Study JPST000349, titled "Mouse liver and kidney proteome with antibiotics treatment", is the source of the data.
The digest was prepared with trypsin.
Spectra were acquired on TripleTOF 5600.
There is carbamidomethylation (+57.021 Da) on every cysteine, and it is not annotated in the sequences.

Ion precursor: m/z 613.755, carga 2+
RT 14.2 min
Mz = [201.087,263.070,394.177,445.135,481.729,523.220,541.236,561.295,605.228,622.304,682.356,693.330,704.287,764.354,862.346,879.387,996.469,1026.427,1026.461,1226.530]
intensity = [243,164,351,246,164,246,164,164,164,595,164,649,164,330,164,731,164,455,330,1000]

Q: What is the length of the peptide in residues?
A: Residue count: 11.

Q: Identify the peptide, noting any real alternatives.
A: AEM[Oxidation]DAAVESCK
Est. probability: 0.99

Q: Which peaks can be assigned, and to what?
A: b2 = 201.087, int(M[Oxidation]D) = 263.070, y3 = 394.177, b4-H2O = 445.135, y4 = 523.220, b6 = 605.228, y6 = 693.330, b7 = 704.287, y7 = 764.354, y8-NH3 = 862.346, y8 = 879.387, y9 = 1026.427

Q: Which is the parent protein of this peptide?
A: Methylmalonate-semialdehyde/malonate-semialdehyde dehydrogenase [acylating], mitochondrial (Aldh6a1, Q9EQ20), residues 77 to 87.